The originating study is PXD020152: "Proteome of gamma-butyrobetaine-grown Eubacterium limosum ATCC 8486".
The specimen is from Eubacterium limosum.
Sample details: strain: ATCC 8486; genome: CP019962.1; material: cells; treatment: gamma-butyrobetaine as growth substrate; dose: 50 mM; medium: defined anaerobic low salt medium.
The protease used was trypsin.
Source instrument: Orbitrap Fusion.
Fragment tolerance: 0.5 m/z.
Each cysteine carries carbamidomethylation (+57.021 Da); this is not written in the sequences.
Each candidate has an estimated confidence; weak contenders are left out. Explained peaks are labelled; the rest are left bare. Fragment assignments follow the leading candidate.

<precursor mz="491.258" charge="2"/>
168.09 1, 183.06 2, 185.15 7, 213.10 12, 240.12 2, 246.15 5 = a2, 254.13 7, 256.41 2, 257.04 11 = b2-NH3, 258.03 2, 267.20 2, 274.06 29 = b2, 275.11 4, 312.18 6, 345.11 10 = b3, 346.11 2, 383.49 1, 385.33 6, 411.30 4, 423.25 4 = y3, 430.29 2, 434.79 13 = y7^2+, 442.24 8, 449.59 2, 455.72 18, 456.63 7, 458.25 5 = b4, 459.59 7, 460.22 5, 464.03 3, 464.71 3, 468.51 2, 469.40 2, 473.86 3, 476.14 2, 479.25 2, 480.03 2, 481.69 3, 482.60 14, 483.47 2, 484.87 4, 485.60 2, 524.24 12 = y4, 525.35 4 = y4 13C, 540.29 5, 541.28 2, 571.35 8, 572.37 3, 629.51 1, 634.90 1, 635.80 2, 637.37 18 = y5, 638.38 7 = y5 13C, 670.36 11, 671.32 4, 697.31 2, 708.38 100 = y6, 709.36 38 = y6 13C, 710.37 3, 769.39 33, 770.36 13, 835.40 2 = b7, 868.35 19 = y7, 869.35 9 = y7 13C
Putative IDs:
1. ICAITFEK | almost certain
Modifications: only the fixed ones | Calculated mass: 980.5001 Da | Matched intensity: 54% | Measured neutral mass: 980.501 Da | Residues whose order the peaks leave open: F6-E7